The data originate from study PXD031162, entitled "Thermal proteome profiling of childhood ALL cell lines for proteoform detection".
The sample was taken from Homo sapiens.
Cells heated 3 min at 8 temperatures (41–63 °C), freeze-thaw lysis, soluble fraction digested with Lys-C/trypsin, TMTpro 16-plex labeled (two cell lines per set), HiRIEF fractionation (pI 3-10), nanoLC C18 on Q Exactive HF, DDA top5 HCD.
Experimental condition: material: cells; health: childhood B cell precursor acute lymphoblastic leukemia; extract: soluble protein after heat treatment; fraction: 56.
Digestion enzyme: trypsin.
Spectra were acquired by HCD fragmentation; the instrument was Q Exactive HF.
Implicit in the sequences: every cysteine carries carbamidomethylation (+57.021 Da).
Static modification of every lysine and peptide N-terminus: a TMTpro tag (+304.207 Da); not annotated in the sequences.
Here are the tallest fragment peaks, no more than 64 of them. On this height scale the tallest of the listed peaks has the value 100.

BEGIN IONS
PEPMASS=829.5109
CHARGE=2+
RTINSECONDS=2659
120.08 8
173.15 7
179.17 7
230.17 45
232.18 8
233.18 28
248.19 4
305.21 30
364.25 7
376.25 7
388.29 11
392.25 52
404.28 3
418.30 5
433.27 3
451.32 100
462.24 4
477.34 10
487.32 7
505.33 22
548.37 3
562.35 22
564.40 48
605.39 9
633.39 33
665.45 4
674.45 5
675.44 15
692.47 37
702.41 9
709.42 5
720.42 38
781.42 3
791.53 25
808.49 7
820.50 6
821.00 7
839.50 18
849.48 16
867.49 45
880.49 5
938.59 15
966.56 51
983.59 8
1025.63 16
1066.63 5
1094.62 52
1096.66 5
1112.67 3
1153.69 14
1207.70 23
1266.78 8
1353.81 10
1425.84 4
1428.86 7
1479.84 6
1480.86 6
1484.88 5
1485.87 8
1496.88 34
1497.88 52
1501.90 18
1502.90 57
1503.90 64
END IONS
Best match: SLGASFVQIK
How sure: 99%
Elemental formula: C64[13C]14H130N14[15N]4O20
Calculated mass: 1657.0060 Da
Cleavages seen: 9 of 9
Species: Homo sapiens
Identified fragments: 120.08 F immonium; 305.21 intact tag; 364.25 a1; 392.25 b1; 451.32 y1; 462.24 internal-SFVQ; 477.34 a2; 487.32 b2-H2O; 505.33 b2; 562.35 b3; 564.40 y2; 605.39 a4; 633.39 b4; 674.45 y3-H2O; 675.44 y3-NH3; 692.47 y3; 702.41 b5-H2O; 720.42 b5; 791.53 y4; 820.50 prec-H2O++; 821.00 prec-NH3++; 839.50 a6; 849.48 b6-H2O; 867.49 b6; 938.59 y5; 966.56 b7; 1025.63 y6; 1066.63 a8; 1094.62 b8; 1096.66 y7; 1153.69 y8; 1207.70 b9; 1266.78 y9